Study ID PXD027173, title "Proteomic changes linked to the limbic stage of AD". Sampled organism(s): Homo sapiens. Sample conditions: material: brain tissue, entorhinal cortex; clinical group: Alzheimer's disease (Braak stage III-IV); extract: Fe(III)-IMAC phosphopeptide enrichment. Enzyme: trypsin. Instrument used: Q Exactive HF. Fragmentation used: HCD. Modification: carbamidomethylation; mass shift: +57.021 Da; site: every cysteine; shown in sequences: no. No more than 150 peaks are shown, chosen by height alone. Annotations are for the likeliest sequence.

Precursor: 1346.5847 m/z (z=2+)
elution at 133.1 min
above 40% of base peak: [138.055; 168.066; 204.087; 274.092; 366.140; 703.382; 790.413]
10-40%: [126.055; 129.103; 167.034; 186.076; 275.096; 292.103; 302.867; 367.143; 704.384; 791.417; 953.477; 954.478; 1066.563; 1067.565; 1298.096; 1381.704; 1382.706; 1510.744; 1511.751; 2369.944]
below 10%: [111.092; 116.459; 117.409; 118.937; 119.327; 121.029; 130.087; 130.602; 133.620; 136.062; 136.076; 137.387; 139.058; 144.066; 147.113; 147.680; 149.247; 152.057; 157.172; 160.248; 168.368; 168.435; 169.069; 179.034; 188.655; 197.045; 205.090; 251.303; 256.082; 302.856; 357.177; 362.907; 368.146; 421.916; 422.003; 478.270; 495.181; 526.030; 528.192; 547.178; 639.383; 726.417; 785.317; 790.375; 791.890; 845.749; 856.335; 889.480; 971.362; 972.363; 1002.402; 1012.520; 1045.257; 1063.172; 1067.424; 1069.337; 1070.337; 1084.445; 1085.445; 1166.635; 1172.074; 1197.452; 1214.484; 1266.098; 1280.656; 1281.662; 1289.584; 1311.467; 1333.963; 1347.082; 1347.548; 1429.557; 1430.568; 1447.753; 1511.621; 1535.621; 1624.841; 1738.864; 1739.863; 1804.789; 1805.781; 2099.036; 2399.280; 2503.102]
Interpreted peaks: 147.113 y1 +K | 478.270 y4 +M[Oxidation]AL | 703.382 y6 +PQ | 790.413 y7 +S | 953.477 y8 +Y | 1066.563 y9 +L | 1280.656 y11 +DV | 1381.704 y12 +T | 1510.744 y13 +E | 1738.864 y15 +DI | 357.177 b3 +LEN | 1069.337 b9 | 1311.467 b11 +IE | 129.103 y1-H2O | 130.087 y1-NH3 | 639.383 y6-CH4SO | 726.417 y7-CH4SO | 889.480 y8-CH4SO | 856.335 b8-H3PO4 | 971.362 b9-H3PO4 | 1084.445 b10-H3PO4 | 1429.557 b13-H3PO4 | 1804.789 b16-H3PO4 | 136.076 imm Y | 704.384 y6 M+1 | 791.417 y7 M+1 | 954.478 y8 M+1 | 972.363 b9-H3PO4 M+1 | 1067.565 y9 M+1 | 1070.337 b9 M+1 | 1085.445 b10-H3PO4 M+1 | 1281.662 y11 M+1 | 1382.706 y12 M+1 | 1430.568 b13-H3PO4 M+1 | 1511.751 y13 M+1 | 1739.863 y15 M+1 | 1805.781 b16-H3PO4 M+1
First choice: LENEGS[Phospho]DEDIETDVLYSPQM[Oxidation]ALK
Probability: 0.99
PTMs: phosphorylation on S6 and oxidation on M20 | Precursor error: +1.4 ppm | Explained intensity: 34% | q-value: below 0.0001 | Protein match: Protein O-GlcNAcase (OGA, O60502) | Precursor neutral mass: 2691.155 Da | Residues whose order the peaks leave open: L1-N3, E4-E8, D13-V14, P18-Q19, M20-L22